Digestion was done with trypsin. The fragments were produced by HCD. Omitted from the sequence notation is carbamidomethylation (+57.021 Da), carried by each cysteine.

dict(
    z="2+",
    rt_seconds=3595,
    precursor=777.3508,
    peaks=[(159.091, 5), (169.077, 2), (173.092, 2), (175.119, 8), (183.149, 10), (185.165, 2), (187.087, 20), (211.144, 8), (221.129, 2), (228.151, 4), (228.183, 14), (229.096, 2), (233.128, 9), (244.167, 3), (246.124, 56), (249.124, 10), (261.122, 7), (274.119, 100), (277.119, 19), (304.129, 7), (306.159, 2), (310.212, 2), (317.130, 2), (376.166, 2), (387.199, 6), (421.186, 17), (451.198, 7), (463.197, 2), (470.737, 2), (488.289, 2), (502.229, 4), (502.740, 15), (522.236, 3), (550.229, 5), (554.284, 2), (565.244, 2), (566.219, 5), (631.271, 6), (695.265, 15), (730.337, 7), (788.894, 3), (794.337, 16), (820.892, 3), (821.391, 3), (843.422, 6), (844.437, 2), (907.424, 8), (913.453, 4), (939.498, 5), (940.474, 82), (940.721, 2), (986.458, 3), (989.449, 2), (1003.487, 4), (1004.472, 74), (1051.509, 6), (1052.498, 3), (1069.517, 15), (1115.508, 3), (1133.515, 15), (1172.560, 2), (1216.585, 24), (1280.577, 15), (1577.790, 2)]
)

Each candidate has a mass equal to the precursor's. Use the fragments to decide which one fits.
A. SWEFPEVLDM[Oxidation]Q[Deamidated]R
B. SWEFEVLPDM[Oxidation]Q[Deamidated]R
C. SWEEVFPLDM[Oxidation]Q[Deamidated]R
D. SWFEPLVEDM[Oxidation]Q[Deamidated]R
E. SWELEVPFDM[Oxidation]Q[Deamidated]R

Candidate D, SWFEPLVEDM[Oxidation]Q[Deamidated]R. How many b and y ions does each candidate match? 9 for A, 8 for B, 6 for C, 13 for D and 5 for E.

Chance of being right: 0.99
Fragment ions: W immonium at 159.091 | y1 at 175.119 | internal PL-CO at 183.149 | internal PL at 211.144 | a2 at 246.124 | internal FE-CO at 249.124 | b2 at 274.119 | internal FE at 277.119 | internal PLV at 310.212 | y3-CH4SO at 387.199 | b3 at 421.186 | y3 at 451.198 | internal WFE at 463.197 | y8-CH4SO++ at 470.737 | y4-CH4SO at 502.229 | y8++ at 502.740 | a4 at 522.236 | b4 at 550.229 | internal PLVED at 554.284 | y4 at 566.219 | y5-CH4SO at 631.271 | y5 at 695.265 | y6-CH4SO at 730.337 | y6 at 794.337 | y7-CH4SO at 843.422 | y7 at 907.424 | y8-CH4SO at 940.474 | y8-H2O at 986.458 | y8 at 1004.472 | y9-CH4SO at 1069.517 | y9-H2O at 1115.508 | y9 at 1133.515 | y10-CH4SO at 1216.585 | y10 at 1280.577